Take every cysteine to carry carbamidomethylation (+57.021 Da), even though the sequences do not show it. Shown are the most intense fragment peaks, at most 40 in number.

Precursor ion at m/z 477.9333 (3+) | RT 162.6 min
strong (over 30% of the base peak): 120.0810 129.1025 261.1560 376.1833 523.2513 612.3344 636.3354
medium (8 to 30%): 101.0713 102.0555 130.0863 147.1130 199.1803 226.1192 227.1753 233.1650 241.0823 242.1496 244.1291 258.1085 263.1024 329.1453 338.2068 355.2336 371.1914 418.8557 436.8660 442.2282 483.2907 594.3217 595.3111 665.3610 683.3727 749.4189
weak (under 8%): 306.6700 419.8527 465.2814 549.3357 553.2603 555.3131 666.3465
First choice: QLIQEALIFDNK
Chance of being right: 99%
PTMs: none; Formula: C65H106N16O20; Theoretical neutral mass: 1430.7769 Da; Error: +0.8 ppm; Neutral mass: 1430.778 Da
Peak labels: 101.0713 is a1, 102.0555 is E immonium, 120.0810 is F immonium, 129.1025 is y1-H2O, 130.0863 is y1-NH3, 147.1130 is y1, 199.1803 is int(LI-CO), 227.1753 is int(LI), 242.1496 is b2, 244.1291 is y2-NH3, 258.1085 is int(QE), 261.1560 is y2, 263.1024 is int(FD), 329.1453 is int(QEA), 338.2068 is b3-NH3, 355.2336 is b3, 371.1914 is int(IQE), 376.1833 is y3, 442.2282 is int(IQEA), 465.2814 is b4-H2O, 483.2907 is b4, 523.2513 is y4, 594.3217 is b5-H2O, 595.3111 is b5-NH3, 612.3344 is b5, 636.3354 is y5, 665.3610 is b6-H2O, 666.3465 is b6-NH3, 683.3727 is b6, 749.4189 is y6

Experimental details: The material is from Homo sapiens. Recorded for this sample: material: colorectal tissue, microdissected cells (FFPE); clinical group: adenoma. MS2 fragmentation method: HCD.